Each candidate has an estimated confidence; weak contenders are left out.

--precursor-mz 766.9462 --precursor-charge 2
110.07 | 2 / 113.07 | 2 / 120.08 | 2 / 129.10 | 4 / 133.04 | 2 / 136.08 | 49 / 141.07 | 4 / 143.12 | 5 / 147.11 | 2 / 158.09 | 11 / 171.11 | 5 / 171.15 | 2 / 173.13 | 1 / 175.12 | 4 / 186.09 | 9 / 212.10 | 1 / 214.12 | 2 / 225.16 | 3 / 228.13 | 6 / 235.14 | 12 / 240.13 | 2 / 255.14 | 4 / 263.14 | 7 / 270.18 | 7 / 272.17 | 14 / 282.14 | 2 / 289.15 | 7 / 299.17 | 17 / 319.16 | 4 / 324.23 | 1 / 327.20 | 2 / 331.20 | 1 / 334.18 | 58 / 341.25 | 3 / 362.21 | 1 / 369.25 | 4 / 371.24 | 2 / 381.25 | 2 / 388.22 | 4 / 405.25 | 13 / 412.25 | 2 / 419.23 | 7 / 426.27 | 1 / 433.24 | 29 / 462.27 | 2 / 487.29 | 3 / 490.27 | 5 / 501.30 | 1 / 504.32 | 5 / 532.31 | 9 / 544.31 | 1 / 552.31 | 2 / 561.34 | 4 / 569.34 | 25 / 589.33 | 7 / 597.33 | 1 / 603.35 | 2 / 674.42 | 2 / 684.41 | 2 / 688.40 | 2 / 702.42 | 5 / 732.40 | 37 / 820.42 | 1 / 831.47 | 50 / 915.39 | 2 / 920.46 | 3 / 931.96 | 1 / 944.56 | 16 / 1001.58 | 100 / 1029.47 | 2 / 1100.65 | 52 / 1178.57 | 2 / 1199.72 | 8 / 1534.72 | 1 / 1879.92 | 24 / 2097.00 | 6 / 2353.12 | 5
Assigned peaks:
| m/z | ion |
|---|---|
| 1001.58 | y9 |
| 334.18 | b3 |
| 1100.65 | y10 |
| 831.47 | y7 |
| 136.08 | Imm-Y |
| 732.40 | y6 |
| 433.24 | b4 |
| 569.34 | y5 |
| 944.56 | y8 |
| 272.17 | y2 |
| 405.25 | a4 |
| 235.14 | int YV-CO |
| 158.09 | y1-NH3 |
| 532.31 | b5 |
| 1199.72 | y11 |
| 589.33 | b6 |
| 263.14 | int YV |
| 270.18 | int VGI |
| 419.23 | int YVVG |
| 143.12 | a2 |
| 171.11 | b2 |
| 702.42 | b7 |
| 369.25 | int VVGI |
| 175.12 | y1 |
| 255.14 | y2-NH3 |
| 561.34 | a6 |
| 674.42 | a7 |
| 552.31 | y5-NH3 |
| 371.24 | y3 |
| 684.41 | b7-H2O |
| 362.21 | int YVV |
Candidate peptides: {"GIYVVGIVYPTVPR": "99%"}
Modified residues: none; Elemental formula: C74H117N17O18; Monoisotopic mass: 1531.8762 Da; Share of listed intensity explained: 77%; Bond coverage: 11 of 13; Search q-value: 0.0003; Species: Nematostella vectensis

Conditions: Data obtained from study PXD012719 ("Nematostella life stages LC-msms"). The sample originates from Nematostella vectensis. Eggs dejellied with cysteine; lysis in 8 M urea/ammonium bicarbonate, DTT/iodoacetamide, trypsin digestion, C18 StageTip desalting; nanoUHPLC 180-min gradient on 50 cm PepMap C18, Q Exactive Plus, data-dependent top-15 HCD. Proteins were cut into peptides with trypsin. Processing: isotope clusters collapsed and converted to charge 1; other peaks left as measured.